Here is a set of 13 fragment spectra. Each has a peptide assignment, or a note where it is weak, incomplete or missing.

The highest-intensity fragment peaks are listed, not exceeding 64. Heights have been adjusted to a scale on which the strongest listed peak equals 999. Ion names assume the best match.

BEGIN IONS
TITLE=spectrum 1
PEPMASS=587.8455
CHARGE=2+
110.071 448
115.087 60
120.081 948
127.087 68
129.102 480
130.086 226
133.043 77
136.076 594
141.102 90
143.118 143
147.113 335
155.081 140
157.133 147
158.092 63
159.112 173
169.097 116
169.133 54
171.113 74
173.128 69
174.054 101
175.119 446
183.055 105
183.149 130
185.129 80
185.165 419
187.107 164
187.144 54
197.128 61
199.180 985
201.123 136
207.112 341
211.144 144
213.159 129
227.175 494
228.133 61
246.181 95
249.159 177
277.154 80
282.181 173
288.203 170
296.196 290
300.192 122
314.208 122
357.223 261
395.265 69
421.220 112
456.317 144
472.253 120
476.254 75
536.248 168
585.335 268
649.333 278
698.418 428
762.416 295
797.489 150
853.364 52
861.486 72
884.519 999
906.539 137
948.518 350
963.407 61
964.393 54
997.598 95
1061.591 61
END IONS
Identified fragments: 158.09 [y1-NH3], 175.12 [y1], 199.18 [a2], 227.18 [b2], 282.18 [internal LSV-H2O], 296.20 [b3-H2O], 300.19 [internal LSV], 314.21 [b3], 357.22 [y3-CH4SO], 395.27 [b4-H2O], 421.22 [y3], 472.25 [y4-CH4SO], 536.25 [y4], 585.34 [y5-CH4SO], 649.33 [y5], 698.42 [y6-CH4SO], 762.42 [y6], 797.49 [y7-CH4SO], 861.49 [y7], 884.52 [y8-CH4SO], 948.52 [y8], 997.60 [y9-CH4SO], 1061.59 [y9]
Assignment: ILSVLLDM(+15.99)VR
Probability correct: 0.99
Formula: C52H95N13O15S
Monoisotopic mass: 1173.6791 Da

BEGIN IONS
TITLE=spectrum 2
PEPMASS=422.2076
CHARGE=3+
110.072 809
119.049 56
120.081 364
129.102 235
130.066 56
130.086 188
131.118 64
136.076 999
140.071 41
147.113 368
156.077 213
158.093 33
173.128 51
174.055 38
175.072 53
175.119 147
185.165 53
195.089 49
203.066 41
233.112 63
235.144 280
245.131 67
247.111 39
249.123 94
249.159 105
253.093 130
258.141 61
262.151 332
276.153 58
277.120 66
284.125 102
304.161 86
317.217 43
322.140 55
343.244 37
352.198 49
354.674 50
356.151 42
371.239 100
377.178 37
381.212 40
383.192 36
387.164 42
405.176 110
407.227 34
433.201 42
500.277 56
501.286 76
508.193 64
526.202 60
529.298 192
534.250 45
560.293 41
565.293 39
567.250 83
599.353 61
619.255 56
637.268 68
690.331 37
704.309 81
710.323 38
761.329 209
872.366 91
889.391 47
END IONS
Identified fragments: none
Assignment: no confident match

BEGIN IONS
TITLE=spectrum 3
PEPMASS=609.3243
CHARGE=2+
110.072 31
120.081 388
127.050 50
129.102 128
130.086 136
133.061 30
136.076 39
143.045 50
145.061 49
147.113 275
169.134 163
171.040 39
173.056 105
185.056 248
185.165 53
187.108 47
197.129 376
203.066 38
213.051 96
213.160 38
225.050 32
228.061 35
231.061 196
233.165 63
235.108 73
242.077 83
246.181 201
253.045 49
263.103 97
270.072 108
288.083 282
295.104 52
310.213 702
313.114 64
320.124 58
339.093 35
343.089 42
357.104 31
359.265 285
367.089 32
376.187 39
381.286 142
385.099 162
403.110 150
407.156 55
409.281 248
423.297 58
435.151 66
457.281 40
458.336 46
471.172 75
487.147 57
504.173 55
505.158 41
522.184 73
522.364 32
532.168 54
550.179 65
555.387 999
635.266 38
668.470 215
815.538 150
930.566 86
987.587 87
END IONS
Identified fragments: none
Assignment: no reliable match

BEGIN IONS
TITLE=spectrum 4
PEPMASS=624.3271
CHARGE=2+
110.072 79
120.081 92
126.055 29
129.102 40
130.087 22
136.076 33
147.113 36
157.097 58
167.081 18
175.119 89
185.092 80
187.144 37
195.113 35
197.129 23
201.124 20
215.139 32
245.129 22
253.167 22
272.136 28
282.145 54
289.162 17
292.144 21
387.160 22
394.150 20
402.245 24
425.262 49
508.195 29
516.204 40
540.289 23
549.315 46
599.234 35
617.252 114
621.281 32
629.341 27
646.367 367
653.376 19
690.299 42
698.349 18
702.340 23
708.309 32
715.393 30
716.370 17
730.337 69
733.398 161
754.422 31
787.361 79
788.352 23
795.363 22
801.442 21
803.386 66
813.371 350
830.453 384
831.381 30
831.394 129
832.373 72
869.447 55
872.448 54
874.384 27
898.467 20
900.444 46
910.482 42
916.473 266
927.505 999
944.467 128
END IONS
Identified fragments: none
Assignment: no reliable match

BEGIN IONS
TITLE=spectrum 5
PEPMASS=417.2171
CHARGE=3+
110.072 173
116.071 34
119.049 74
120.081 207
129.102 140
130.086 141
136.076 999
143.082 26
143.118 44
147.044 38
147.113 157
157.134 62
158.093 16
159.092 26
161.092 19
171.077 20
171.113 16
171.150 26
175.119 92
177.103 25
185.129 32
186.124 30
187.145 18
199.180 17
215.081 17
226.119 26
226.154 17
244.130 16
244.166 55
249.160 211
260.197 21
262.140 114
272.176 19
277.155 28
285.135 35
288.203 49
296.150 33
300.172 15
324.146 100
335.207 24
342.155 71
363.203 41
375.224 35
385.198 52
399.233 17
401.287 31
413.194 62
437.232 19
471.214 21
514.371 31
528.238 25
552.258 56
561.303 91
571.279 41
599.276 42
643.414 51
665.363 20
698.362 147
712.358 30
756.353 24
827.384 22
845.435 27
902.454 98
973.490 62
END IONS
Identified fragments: 110.07 [imm H], 120.08 [imm F], 129.10 [y1-H2O], 130.09 [y1-NH3], 136.08 [imm Y], 147.11 [y1], 157.13 [internal LA-CO], 159.09 [imm W], 185.13 [internal LA], 244.13 [y2-H2O], 249.16 [a2], 262.14 [y2], 272.18 [internal WL-CO], 277.16 [b2], 285.14 [internal FH], 296.15 [internal HW-CO], 300.17 [internal WL], 324.15 [internal HW], 342.16 [internal GFH], 375.22 [y3], 413.19 [internal AGFH], 437.23 [internal HWL], 471.21 [internal FHW], 528.24 [internal GFHW], 552.26 [internal HWLD], 561.30 [y4], 698.36 [y5], 845.44 [y6], 902.45 [y7], 973.49 [y8]
Assignment: YLAGFHWLDK
Probability correct: 0.99
Formula: C62H84N14O14
Monoisotopic mass: 1248.6291 Da

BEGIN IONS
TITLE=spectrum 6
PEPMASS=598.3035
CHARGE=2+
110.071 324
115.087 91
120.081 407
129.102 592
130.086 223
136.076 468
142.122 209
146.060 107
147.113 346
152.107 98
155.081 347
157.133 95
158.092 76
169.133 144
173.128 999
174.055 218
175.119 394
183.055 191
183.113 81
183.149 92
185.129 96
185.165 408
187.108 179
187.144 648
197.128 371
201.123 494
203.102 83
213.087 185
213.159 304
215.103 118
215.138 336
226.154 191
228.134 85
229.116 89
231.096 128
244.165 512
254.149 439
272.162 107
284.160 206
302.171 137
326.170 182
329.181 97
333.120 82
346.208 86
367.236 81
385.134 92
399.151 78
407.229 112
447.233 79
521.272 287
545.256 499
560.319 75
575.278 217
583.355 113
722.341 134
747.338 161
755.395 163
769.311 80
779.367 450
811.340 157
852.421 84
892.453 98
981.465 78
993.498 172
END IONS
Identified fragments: none
Assignment: no reliable match

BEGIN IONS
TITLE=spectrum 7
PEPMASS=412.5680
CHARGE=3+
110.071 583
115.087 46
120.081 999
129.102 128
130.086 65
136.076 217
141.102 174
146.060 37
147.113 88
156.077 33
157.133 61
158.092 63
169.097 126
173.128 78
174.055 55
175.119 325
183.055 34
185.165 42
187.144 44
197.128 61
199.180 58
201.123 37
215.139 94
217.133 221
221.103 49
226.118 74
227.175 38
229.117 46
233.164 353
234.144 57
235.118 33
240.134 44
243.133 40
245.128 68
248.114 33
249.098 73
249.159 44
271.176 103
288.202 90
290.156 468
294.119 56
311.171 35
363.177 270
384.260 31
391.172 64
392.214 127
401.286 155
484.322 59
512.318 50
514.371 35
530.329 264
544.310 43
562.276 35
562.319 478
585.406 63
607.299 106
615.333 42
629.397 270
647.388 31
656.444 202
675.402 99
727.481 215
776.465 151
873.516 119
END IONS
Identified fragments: none
Assignment: no confident match

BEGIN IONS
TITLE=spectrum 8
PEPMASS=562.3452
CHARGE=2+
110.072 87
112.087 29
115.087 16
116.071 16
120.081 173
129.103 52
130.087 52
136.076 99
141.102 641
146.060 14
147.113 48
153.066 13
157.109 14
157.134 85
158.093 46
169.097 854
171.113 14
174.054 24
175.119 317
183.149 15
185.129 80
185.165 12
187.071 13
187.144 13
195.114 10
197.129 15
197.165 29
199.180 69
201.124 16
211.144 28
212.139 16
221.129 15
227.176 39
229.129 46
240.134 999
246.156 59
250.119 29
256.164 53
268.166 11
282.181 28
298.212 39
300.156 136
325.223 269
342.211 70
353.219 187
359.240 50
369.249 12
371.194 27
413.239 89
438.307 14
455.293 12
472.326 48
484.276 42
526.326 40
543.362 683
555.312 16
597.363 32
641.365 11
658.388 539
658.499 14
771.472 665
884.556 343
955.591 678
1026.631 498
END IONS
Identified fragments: none
Assignment: not identified

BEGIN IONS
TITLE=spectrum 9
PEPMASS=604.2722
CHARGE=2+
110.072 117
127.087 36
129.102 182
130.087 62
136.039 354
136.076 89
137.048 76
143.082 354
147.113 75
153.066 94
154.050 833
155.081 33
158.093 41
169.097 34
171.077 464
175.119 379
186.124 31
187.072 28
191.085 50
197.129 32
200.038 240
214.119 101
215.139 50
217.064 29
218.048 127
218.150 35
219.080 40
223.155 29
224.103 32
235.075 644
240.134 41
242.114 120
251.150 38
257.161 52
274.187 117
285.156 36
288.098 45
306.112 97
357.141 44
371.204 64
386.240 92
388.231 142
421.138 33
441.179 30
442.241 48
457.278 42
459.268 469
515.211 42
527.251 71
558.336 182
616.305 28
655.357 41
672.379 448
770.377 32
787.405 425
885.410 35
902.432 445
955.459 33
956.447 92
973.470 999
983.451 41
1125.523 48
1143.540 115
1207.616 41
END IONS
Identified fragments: 158.09 [y1-NH3], 171.08 [b2-CH4SO], 175.12 [y1], 217.06 [b2-H2O], 235.08 [b2], 242.11 [b3-CH4SO], 288.10 [b3-H2O], 306.11 [b3], 770.38 [y8-H2O], 885.41 [y9-NH3], 902.43 [y9], 955.46 [y10-H2O], 956.45 [y10-NH3], 973.47 [y10]
Assignment: M(+15.99)SANGSAATEPR
Probability correct: 0.35
Alternative assignments: anything else (0.65)

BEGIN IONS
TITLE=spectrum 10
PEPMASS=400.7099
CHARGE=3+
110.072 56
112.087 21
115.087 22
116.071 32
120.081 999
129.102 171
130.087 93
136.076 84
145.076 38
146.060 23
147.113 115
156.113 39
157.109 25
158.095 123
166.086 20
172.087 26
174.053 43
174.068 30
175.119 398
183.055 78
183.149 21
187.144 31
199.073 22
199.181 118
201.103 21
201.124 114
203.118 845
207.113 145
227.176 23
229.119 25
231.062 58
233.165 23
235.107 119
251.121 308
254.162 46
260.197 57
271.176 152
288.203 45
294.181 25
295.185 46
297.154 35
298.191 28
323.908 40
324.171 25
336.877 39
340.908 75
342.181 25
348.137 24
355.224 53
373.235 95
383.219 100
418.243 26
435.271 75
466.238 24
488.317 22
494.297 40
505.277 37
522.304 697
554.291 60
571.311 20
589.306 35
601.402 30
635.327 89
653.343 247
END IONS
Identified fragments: none
Assignment: no peptide assigned

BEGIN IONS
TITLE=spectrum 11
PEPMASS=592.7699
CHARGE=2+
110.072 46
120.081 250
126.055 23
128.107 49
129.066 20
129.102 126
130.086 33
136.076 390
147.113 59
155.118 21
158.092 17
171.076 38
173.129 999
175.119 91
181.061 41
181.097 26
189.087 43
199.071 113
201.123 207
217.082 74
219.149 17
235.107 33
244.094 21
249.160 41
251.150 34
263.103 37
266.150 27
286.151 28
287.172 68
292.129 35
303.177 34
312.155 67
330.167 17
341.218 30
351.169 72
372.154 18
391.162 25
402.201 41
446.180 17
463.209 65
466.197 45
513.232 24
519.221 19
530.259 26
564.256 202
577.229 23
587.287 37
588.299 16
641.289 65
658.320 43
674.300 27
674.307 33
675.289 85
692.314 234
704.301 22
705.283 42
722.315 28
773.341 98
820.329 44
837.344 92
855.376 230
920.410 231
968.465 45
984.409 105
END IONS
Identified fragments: 136.08 [imm Y], 158.09 [y1-NH3], 175.12 [y1], 189.09 [a2], 199.07 [b2-H2O], 217.08 [b2], 286.15 [y2-NH3], 303.18 [y2], 312.16 [b3-H2O], 330.17 [b3], 446.18 [y3-NH3], 463.21 [y3], 564.26 [y4], 674.31 [y5-H2O], 675.29 [y5-NH3], 692.31 [y5], 855.38 [y6], 968.47 [y7]
Assignment: ESLYQTC(+57.02)QR
Probability correct: 0.99
Formula: C48H77N15O18S
Monoisotopic mass: 1183.5292 Da

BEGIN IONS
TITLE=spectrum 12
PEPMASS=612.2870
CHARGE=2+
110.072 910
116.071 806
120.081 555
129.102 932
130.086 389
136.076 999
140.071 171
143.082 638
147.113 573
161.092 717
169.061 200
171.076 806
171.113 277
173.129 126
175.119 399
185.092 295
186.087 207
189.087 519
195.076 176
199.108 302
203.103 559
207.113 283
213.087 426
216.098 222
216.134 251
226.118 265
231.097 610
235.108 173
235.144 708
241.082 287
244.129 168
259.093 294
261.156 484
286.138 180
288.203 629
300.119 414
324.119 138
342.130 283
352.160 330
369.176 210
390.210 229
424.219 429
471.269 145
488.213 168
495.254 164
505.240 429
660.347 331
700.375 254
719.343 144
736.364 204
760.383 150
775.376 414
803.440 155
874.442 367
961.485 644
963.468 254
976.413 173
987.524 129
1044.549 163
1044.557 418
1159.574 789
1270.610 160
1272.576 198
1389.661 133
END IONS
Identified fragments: none
Assignment: none found

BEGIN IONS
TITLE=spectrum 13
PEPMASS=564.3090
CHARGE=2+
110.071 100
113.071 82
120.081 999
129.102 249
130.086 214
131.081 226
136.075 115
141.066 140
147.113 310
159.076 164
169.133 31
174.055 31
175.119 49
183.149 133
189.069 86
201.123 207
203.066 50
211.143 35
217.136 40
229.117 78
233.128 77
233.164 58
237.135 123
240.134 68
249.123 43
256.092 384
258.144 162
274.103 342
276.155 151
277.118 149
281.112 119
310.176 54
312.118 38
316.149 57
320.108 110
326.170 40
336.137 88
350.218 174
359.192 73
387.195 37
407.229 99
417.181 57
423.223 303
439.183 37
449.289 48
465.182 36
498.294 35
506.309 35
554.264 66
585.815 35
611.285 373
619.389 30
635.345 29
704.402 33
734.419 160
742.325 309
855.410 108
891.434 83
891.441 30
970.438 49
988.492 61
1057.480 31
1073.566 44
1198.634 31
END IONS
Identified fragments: none
Assignment: no reliable match

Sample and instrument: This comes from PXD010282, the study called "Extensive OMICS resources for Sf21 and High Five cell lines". Species in the dataset: Spodoptera frugiperda and Trichoplusia ni. Proteolysis was carried out with trypsin. Note that fragments of known charge are reported as if singly charged.